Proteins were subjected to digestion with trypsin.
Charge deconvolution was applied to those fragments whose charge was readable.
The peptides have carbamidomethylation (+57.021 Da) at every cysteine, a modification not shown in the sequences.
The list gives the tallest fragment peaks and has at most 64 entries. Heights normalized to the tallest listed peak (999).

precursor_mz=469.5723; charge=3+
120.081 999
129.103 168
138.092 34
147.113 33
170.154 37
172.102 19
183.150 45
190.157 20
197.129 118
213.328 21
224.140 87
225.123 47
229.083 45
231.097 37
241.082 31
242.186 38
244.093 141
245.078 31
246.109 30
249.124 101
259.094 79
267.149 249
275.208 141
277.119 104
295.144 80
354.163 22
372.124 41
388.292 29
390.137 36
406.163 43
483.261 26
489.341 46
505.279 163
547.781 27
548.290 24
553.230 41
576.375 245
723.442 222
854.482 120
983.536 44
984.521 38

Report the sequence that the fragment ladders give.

Precursor m/z 469.5723 at 3+ works out to 1405.695 Da neutral mass.

y ions: C-terminus first, starting mass water plus a proton (19.018):
y1 147.113: +128.095 = K
y2 275.208: +128.095 = K
y3 388.292: +113.084 = L/I
y4 489.341: +101.049 = T
y5 576.375: +87.034 = S
y6 723.442: +147.067 = F
y7 854.482: +131.040 = M
Last y -> MH+ (whole peptide): 552.22 = residues left unassigned

Start at 1.007 (a proton) and follow the b series from the N-terminus:
b2 295.144: +294.137 = perhaps F + F
b4 553.230: +258.086 = perhaps E + E

Putting the steps together: [294.137][258.086]MFSTLKK. This is not a full sequence. Each L may be isoleucine.

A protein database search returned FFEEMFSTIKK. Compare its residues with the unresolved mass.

294.137: FF, 294.137 by calculation
258.086: EE, 258.085 by calculation
Total: 1405.695 Da calculated, 1405.695 Da from the precursor.

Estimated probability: 99%
Annotated peaks: 120.081 -> Imm-F, 267.149 -> a2+, 576.375 -> y5+, 723.442 -> y6+, 129.103 -> y1-H2O+, 275.208 -> y2+, 854.482 -> y7+, 277.119 -> FE internal, 249.124 -> FE-CO internal, 295.144 -> b2+, 259.094 -> EE internal, 489.341 -> y4+, 406.163 -> FEE internal, 553.230 -> b4+, 242.186 -> IK internal, 231.097 -> EE-CO internal, 147.113 -> y1+, 241.082 -> EE-H2O internal, 388.292 -> y3+, 547.781 -> y9-H2O++, 483.261 -> y8-H2O++